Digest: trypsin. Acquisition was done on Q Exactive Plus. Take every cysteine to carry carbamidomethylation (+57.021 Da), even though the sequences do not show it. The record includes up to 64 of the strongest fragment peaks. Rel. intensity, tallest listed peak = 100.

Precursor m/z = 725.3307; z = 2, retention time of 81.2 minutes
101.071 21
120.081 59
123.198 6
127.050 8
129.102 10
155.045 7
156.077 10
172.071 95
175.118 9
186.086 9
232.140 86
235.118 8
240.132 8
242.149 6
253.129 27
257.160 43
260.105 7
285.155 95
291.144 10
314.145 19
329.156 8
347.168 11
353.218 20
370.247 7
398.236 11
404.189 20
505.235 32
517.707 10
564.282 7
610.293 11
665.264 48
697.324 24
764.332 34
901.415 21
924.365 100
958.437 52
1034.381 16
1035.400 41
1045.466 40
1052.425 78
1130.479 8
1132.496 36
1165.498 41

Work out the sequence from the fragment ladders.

The precursor ion at m/z 725.3307 carries charge 2+, so its neutral mass is 1448.647 Da.

With water plus a proton (19.018) as the starting point, the y ladder from the C-terminus reads:
y1 175.118: +156.100 = R
y2 232.140: +57.022 = G
y3 347.168: +115.028 = a mass that would fit D
y4 404.189: +57.021 = G
y5 505.235: +101.046 = T
y6 665.264: +160.029 = C(+57.02)
y7 764.332: +99.068 = V
y8 924.365: +160.033 = C(+57.02)
y9 1052.425: +128.060 = Q
y10 1165.498: +113.073 = L/I
Beyond the last y ion, up to the whole peptide (MH+): 284.16 = possibly Q + R (order not shown)

We read the b series from the N-terminus, starting from a proton (1.007):
b2 172.071: +171.064 = possibly G + N (order not shown)
b3 285.155: +113.084 = L/I
b4 398.236: +113.081 = L/I

So far the sequence reads <171.064>LLQCVCTG<115.028>GR, with masses in place of the unread parts. Mass does not tell L from I, so L stands for either.

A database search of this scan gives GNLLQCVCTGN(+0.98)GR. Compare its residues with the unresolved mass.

171.064 = GN (calculated 171.064)
115.028 = N(+0.98) (calculated 115.027)
Its calculated mass is 1448.650 Da, and the precursor gives 1448.647.

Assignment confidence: near certain
Labelled peaks:
175.118	y(1)
232.140	y(2)
347.168	y(3)
404.189	y(4)
505.235	y(5)
665.264	y(6)
764.332	y(7)
924.365	y(8)
1052.425	y(9)
1165.498	y(10)
172.071	b(2)
285.155	b(3)
398.236	b(4)
329.156	y(3)-H2O
1035.400	y(9)-NH3
517.707	y(9)-H2O^2+
155.045	b(2)-NH3
257.160	a(3)
370.247	a(4)
242.149	LQ internal
260.105	CV internal
101.071	imm. Q